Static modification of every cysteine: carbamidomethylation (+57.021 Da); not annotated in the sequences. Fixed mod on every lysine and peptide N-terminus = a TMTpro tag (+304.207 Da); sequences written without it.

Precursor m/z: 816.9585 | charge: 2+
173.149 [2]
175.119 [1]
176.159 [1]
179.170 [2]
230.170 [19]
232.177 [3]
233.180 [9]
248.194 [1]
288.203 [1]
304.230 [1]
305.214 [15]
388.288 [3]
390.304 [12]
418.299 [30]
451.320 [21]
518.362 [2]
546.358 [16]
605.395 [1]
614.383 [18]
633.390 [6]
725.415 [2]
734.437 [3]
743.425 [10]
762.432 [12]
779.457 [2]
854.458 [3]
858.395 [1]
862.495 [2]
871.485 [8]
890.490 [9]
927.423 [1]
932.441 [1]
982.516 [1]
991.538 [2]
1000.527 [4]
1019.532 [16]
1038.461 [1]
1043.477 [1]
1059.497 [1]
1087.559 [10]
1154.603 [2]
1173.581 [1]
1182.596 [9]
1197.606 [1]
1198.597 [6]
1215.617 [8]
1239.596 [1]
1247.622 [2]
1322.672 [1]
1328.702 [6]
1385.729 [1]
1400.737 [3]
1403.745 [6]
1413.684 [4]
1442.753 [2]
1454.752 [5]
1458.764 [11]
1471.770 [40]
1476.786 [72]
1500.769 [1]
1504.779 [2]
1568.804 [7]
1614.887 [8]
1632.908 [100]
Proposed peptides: {"LQSEQEYK": "99%"}
Molecular formula: C60[13C]14H119N13[15N]4O23
Theoretical neutral mass: 1631.9016 Da
Precursor error: +0.5 ppm
Matched intensity: 59%
Bonds covered: 7 of 7
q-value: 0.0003
Species: Python bivittatus
Observed mass: 1631.902 Da
Residues whose order the peaks leave open: none
Marked peaks: 1632.908 -> prec+; 418.299 -> b1+; 451.320 -> y1+; 614.383 -> y2+; 546.358 -> b2+; 1019.532 -> b6+; 305.214 -> tag ion; 390.304 -> a1+; 762.432 -> b4+; 1087.559 -> y6+; 743.425 -> y3+; 1182.596 -> b7+; 890.490 -> b5+; 871.485 -> y4+; 1215.617 -> y7+; 633.390 -> b3+; 1198.597 -> y7-NH3+; 1000.527 -> y5+; 854.458 -> y4-NH3+; 734.437 -> a4+; 518.362 -> a2+; 991.538 -> a6+; 1154.603 -> a7+; 862.495 -> a5+; 725.415 -> y3-H2O+; 605.395 -> a3+; 1197.606 -> y7-H2O+; 982.516 -> y5-H2O+

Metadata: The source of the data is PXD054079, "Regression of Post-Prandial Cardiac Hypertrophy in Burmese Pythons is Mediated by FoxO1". Sample species: Python bivittatus. Conditions of this sample: material: heart ventricle tissue; mixed: pooled feeding timepoints (TMT multiplex). Peptides were produced with trypsin as the protease. Analysis was carried out on Q Exactive HF-X. Fragments with a clear isotope pattern were recalculated as singly charged ions.